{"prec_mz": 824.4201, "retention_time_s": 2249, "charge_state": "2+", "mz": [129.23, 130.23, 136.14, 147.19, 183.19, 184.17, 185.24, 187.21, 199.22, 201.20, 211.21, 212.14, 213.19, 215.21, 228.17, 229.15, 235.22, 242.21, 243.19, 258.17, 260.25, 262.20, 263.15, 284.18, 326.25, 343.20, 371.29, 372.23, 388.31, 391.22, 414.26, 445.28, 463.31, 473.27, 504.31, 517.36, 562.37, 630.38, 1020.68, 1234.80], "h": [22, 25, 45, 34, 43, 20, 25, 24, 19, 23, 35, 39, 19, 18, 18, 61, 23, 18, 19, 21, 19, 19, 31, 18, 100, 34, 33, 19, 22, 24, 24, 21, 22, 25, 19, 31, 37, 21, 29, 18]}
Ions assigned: {"b3-NH3": 326.25, "b2": 229.15, "b2-NH3": 212.14, "b2-H2O": 211.21, "b3": 343.20, "y1": 147.19, "y3-NH3": 371.29, "y4": 517.36, "y8": 1020.68, "y1-NH3": 130.23, "b4": 414.26, "a2": 201.20, "y3": 388.31, "y1-H2O": 129.23, "y5": 630.38, "y2": 260.25, "y2-NH3": 243.19, "y10": 1234.80, "y2-H2O": 242.21}
Putative IDs: {"NNNATINFELEQLK": 0.99}
Molecular formula: C71H114N20O25; Theoretical neutral mass: 1646.8264 Da; Bond coverage: 9 of 13; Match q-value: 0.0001; Source protein: Golgin subfamily A member 4 (LOC725689, A0A7M7GU73); Protein positions: 1027-1040; Observed mass: 1646.826 Da; Stretches of unproven order: T5-I6, N7-E9

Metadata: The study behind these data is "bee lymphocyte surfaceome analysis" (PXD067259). Species: Apis mellifera. Sample conditions: material: hemocytes; extract: cell-surface tryptic shaving peptides. The proteins were cleaved with trypsin. MS2 spectra: HCD, acquired on Orbitrap Exploris 240. MS2 resolution: low (0.5 m/z tolerance).